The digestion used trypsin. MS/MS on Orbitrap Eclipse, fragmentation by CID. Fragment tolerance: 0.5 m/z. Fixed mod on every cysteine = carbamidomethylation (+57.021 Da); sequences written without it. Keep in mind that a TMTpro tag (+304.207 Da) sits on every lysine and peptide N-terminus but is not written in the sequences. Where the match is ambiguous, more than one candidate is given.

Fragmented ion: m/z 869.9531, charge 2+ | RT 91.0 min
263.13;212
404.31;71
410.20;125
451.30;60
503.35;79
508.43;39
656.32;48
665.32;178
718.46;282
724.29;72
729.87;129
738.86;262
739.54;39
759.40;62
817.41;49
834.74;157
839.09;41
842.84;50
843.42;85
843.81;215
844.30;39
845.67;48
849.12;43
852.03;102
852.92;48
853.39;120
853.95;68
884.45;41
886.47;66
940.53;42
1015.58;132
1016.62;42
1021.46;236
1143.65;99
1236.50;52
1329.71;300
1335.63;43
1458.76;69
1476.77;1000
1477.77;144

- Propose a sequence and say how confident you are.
  VVGGTPAEQGEFPF (almost certain, 99%)

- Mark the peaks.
  - 263.13: y2
- 410.20: y3
- 724.29: y6
- 853.39: y7
- 1021.46: y9
- 1236.50: y12
- 1335.63: y13
- 404.31: b1
- 503.35: b2
- 718.46: b5
- 886.47: b7
- 1015.58: b8
- 1143.65: b9
- 1329.71: b11
- 1476.77: b12
- 1458.76: b12-H2O
- 1016.62: b8 13C
- 1477.77: b12 13C

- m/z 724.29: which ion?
  m/z 724.29 is identified as y6, representing the last 6 residues (QGEFPF), charge 1+.

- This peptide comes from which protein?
  Trypsin-like protease (KY5_1984c, A0A291Q5W9), residues 55 to 68.